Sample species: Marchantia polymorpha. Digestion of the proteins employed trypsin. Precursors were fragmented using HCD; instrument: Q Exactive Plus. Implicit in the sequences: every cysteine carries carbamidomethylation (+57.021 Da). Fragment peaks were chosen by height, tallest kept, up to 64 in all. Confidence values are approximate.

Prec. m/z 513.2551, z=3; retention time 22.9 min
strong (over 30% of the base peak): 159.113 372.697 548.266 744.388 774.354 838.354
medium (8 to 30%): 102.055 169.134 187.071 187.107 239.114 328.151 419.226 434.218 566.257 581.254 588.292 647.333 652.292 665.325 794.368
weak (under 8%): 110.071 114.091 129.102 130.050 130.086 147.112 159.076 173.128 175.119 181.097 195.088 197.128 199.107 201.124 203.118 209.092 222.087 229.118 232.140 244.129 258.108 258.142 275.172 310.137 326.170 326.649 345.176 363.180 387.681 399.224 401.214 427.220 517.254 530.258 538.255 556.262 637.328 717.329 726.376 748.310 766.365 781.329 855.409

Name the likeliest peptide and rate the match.
THPTEVEPVEGSQK, probability 0.99

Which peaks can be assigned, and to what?
imm(E) 102.055, imm(H) 110.071, y1-H2O 129.102, y1-NH3 130.086, y1 147.112, b2 239.114, y2-NH3 258.142, y2 275.172, internal-PTE-H2O 310.137, internal-VEP 326.170, internal-PTE 328.151, y3-NH3 345.176, y7²⁺ 372.697, y4-H2O 401.214, y4 419.226, internal-PTEV 427.220, y5-H2O 530.258, y5 548.266, internal-PTEVE 556.262, b5 566.257, a6 637.328, y6 647.333, b6 665.325, y7-H2O 726.376, y7 744.388, b7 794.368, y8-H2O 855.409
Further peaks fit a co-eluting peptide: SVGEAM[+15.9949]AMGR/2 at m/z 512.73, with y1 175.119, b2 187.107, y2 232.140, b3 244.129, y3 363.180, y4 434.218, y5 581.254, y6 652.292, y7 781.329, y8 838.354